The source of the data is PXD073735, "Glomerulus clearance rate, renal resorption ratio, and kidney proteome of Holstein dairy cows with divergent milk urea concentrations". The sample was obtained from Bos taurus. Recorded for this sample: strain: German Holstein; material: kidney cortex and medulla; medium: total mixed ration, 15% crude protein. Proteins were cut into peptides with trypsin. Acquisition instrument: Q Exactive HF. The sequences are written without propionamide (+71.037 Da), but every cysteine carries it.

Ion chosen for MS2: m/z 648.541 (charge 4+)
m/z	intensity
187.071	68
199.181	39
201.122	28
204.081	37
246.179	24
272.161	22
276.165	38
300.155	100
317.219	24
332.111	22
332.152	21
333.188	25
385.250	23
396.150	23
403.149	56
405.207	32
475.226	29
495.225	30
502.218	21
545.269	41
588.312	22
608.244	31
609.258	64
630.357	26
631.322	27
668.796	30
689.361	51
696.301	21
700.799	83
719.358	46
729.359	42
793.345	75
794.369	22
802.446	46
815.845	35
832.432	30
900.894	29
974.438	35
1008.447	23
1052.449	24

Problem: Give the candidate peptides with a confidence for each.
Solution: GELLGCFGLTEPNHGSDPSGM[Oxidation]ETR
Estimated confidence: firm, 99%

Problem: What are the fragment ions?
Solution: 187.071 b2; 272.161 a3; 276.165 y2; 300.155 b3; 405.207 y3; 545.269 y5-64; 608.244 int(PNHGSD); 609.258 y5; 668.796 y13-64^2+; 696.301 y6; 700.799 y13^2+; 793.345 y7; 815.845 y15^2+; 900.894 y17^2+; 974.438 y18^2+; 1052.449 y10